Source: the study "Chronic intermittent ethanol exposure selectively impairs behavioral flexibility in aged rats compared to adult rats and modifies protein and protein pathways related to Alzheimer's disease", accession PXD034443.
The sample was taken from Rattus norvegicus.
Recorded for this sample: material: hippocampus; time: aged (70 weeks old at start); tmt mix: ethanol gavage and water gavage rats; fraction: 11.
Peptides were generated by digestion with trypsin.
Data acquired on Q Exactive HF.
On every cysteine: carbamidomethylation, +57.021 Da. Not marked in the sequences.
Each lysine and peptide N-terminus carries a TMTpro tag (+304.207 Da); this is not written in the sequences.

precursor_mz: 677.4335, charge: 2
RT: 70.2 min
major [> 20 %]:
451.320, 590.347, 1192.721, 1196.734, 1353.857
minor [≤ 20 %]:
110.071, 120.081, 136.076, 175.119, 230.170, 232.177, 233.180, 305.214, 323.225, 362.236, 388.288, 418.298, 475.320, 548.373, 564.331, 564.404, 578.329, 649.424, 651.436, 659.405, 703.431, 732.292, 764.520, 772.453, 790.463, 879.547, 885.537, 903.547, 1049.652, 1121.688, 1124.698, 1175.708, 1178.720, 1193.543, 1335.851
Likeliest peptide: GLDLSIK - 99%
Mods: only the fixed ones
Chemical formula: C49[13C]14H110N10[15N]4O17
Calculated monoisotopic mass: 1352.8524 Da
Precursor mass error: +0.0 ppm
Backbone bonds with an ion: 6 of 6
Source protein: Protein piccolo (Pclo, Q9JKS6)
Observed mass: 1352.852 Da
Residues the ladder does not order: none
Ions assigned: 305.214 [whole tag], 362.236 [b(1)], 451.320 [y(1)], 475.320 [b(2)], 564.404 [y(2)], 590.347 [b(3)], 651.436 [y(3)], 703.431 [b(4)], 764.520 [y(4)], 772.453 [b(5)-H2O], 790.463 [b(5)], 879.547 [y(5)], 885.537 [b(6)-H2O], 903.547 [b(6)], 1353.857 [prec]